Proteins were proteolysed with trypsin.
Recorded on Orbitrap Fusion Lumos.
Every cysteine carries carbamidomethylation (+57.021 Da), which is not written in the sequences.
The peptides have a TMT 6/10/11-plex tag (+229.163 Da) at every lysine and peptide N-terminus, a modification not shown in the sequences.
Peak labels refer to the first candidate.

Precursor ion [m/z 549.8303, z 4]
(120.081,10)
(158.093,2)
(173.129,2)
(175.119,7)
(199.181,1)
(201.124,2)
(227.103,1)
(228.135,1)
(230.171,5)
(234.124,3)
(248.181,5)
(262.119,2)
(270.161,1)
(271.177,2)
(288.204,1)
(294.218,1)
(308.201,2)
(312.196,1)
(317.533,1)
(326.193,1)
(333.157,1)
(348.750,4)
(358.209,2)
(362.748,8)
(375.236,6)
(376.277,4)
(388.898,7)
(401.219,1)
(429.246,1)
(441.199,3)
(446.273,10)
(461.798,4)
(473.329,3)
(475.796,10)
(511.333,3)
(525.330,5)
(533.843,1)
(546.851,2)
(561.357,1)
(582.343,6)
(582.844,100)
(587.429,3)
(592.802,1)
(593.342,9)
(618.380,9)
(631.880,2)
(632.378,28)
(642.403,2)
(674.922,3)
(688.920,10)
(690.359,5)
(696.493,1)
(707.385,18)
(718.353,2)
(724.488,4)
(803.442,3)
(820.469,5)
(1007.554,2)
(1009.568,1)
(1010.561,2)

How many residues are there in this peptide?
Residue count: 15.

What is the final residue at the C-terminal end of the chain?
It is arginine (R).

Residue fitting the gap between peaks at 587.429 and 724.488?
The spacing comes out at 137.059. That corresponds to histidine (H), residue mass 137.059.

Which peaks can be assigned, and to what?
imm F 120.081, y1-NH3+ 158.093, internal SL-CO 173.129, y1+ 175.119, internal SL 201.124, internal PE 227.103, internal IN 228.135, intact tag 230.171, internal NF-CO 234.124, internal NF 262.119, y2-NH3+ 271.177, y2+ 288.204, b1++ 294.218, b4+++ 317.533, internal NFA 333.157, y3-NH3+ 358.209, b2++ 362.748, y3+ 375.236, b6+++ 388.898, y4-NH3+ 429.246, internal PEVD 441.199, y4+ 446.273, b4++ 475.796, b5++ 525.330, b6++ 582.844, b1+ 587.429, y5+ 593.342, b7++ 632.378, b8++ 688.920, y6-NH3+ 690.359, a2+ 696.493, y6+ 707.385, b2+ 724.488, y7-NH3+ 803.442, y7+ 820.469

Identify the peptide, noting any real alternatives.
1. KHPEVDVLINFASLR: 0.99

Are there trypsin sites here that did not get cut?
1 (after K1).

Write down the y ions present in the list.
y1, y2, y3, y4, y5, y6 and y7.

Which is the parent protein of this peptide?
ATP-citrate synthase (Acly, Q91V92), residues 552 to 566.

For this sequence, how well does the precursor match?
The m/z calculates to 549.8281, so the error is +4.0 ppm.